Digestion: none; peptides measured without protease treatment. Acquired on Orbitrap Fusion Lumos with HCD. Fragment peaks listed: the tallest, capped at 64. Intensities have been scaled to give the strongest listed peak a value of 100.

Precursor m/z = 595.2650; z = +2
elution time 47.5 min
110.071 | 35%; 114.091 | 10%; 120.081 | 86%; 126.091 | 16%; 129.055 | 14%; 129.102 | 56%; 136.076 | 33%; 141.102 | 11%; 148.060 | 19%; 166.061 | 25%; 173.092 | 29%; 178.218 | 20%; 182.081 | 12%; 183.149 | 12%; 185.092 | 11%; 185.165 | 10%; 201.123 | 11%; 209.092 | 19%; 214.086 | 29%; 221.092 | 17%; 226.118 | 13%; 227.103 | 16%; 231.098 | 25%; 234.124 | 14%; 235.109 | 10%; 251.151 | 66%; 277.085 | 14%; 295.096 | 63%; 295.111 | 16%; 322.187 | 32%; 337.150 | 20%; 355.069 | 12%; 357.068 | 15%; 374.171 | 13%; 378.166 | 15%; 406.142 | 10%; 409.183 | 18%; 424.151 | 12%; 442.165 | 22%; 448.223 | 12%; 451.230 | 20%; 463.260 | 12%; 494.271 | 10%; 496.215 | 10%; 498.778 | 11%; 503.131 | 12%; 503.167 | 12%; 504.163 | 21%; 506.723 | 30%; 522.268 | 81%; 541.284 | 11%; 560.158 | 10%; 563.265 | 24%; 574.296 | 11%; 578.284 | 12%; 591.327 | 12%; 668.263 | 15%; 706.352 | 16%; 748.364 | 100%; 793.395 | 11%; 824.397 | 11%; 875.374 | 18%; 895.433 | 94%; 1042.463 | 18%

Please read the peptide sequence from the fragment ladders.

Precursor m/z 595.2650 at 2+ works out to 1188.515 Da neutral mass.

Beginning at water plus a proton (19.018), read the y ions from the C-terminus:
y1 148.060: +129.042 = E
y2 295.096: +147.036 = M(+15.99)
y3 442.165: +147.069 = F
y5 668.263: +226.098 = perhaps E + P (order unknown)
From the last y ion to the intact peptide (MH+): 521.26 = a stretch of undetermined residues

b series, read from the N-terminus, beginning at a proton (1.007):
b2 251.151: +250.144 = perhaps H + L/I (order unknown)
b3 322.187: +71.036 = A
b4 451.230: +129.043 = E
b5 522.268: +71.038 = A
b7 748.364: +226.096 = perhaps E + P (order unknown)
b8 895.433: +147.069 = F
b9 1042.463: +147.030 = M(+15.99)
Between the last b ion and the whole peptide (MH+ - H2O): 129.05 = E

The steps fix <250.144>AEA<226.096>FM[Oxidation]E, where a mass stands for residues that they leave open.

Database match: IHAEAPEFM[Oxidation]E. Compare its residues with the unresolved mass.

250.144 = IH (calculated 250.143)
226.096 = PE (calculated 226.095)
Peptide mass: 1188.512 Da (calculated).

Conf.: 99%
Peak annotations: 748.364 -> b7, 895.433 -> b8, 120.081 -> imm. F, 522.268 -> b5, 251.151 -> b2, 295.096 -> y2, 110.071 -> imm. H, 322.187 -> b3, 231.098 -> y2-CH4SO, 563.265 -> precursor-CH4SO²⁺, 442.165 -> y3, 451.230 -> b4, 209.092 -> int. PE-H2O, 148.060 -> y1, 875.374 -> y8-CH4SO, 409.183 -> int. HAEA, 1042.463 -> b9, 227.103 -> int. PE, 295.111 -> int. FM[Oxidation], 668.263 -> y5, 378.166 -> y3-CH4SO, 277.085 -> y2-H2O, 374.171 -> int. PEF, 448.223 -> b8²⁺, 424.151 -> y3-H2O, 494.271 -> a5